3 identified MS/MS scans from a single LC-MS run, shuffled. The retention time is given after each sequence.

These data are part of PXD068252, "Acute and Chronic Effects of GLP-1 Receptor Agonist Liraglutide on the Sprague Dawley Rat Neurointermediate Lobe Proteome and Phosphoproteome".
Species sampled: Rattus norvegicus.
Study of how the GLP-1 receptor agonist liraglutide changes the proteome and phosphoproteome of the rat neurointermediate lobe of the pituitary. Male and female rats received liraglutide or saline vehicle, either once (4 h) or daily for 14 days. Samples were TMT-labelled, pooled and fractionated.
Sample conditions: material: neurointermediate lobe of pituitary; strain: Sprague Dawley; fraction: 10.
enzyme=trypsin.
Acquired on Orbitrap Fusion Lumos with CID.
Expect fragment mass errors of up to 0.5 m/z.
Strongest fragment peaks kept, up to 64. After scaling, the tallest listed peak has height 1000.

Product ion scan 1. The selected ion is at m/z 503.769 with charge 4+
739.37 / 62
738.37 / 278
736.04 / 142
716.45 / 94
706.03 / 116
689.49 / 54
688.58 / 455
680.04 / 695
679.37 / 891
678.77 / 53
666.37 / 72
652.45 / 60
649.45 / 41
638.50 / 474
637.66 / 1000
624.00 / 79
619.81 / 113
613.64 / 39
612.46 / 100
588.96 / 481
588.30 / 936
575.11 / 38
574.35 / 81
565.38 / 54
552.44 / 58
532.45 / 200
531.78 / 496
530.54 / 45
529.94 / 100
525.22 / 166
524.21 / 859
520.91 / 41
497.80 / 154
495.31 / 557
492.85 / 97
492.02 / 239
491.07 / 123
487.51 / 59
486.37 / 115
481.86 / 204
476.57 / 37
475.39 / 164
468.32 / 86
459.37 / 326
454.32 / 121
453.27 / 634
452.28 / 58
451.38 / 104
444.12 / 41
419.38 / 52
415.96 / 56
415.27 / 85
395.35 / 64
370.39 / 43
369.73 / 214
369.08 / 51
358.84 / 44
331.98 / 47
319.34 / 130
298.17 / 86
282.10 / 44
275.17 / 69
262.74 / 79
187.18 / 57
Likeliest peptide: [TMTpro]-FLSHC[Carbamidomethyl]LLVTLAC[Carbamidomethyl]HH 0.99
Fragment annotation:
y2-H2O: 275.17
y5^2+: 319.34
y6^2+: 369.73
y7^2+: 419.38
y3: 453.27
y3 13C: 454.32
b5^2+: 475.39
y4: 524.21
y4 13C: 525.22
y9^2+: 532.45
b2: 565.38
b7^2+: 588.30
y10^2+: 612.46
b8^2+ or y5: 637.66
b3: 652.45
b9^2+: 688.58
b10-H2O^2+: 736.04
y6: 738.37
y6 13C: 739.37
Retention time: 90.0 min

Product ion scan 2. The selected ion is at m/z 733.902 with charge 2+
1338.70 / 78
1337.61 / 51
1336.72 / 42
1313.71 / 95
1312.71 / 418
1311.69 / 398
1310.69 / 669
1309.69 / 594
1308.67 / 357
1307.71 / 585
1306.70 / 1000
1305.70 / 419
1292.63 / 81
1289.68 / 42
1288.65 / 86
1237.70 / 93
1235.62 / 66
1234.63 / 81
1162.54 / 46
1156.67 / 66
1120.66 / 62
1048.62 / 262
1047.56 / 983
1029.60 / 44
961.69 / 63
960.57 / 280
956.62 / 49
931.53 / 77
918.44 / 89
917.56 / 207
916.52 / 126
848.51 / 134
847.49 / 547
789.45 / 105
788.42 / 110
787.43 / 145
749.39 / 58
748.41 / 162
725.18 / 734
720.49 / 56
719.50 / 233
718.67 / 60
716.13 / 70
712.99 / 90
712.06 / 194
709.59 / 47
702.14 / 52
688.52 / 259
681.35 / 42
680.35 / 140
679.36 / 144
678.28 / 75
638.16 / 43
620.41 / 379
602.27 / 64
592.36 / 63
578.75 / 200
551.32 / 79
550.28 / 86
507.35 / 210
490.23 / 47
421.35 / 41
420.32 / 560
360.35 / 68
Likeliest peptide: [TMTpro]-DSIVQLC[Carbamidomethyl]TAR 0.99
Fragment annotation:
b1: 420.32
b1 13C: 421.35
y4-NH3: 490.23
b2 or y4: 507.35
a3: 592.36
y5 or b3: 620.41
b4: 719.50
b4 13C: 720.49
precursor-H2O^2+: 725.18
y6: 748.41
y6 13C: 749.39
y7: 847.49
y7 13C: 848.51
y8 or b6: 960.57
y9-H2O: 1029.60
y9: 1047.56
y9 13C: 1048.62
b7: 1120.66
b9: 1292.63
Retention time: 67.6 min

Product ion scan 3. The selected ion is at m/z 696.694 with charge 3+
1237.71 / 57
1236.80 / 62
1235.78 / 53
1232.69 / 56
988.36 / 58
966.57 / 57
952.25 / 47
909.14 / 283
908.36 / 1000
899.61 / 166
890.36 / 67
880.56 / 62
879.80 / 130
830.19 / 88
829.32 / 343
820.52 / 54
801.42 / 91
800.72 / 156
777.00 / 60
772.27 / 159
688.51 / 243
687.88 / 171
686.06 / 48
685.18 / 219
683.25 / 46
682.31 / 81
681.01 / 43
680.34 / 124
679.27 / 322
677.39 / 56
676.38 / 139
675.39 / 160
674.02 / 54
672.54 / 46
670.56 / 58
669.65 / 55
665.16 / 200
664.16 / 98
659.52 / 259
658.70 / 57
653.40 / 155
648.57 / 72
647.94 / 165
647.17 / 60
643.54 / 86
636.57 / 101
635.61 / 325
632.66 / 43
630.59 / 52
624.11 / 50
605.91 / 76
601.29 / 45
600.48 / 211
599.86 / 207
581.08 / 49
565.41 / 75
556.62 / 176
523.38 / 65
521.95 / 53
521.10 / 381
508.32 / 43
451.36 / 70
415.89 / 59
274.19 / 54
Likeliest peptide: IC[Carbamidomethyl]GTGGC[Carbamidomethyl]LASAPLHQNK[TMTpro] 0.99
Fragment annotation:
b2: 274.19
y4^2+: 415.89
y1: 451.36
y6^2+: 521.10
y7^2+: 556.62
y2: 565.41
y8^2+: 599.86
y9^2+: 635.61
y3-H2O: 675.39
y11^2+: 772.27
y12^2+: 800.72
b8-H2O: 801.42
y13^2+: 829.32
y14^2+: 879.80
b9: 890.36
y15^2+: 908.36
Retention time: 45.8 min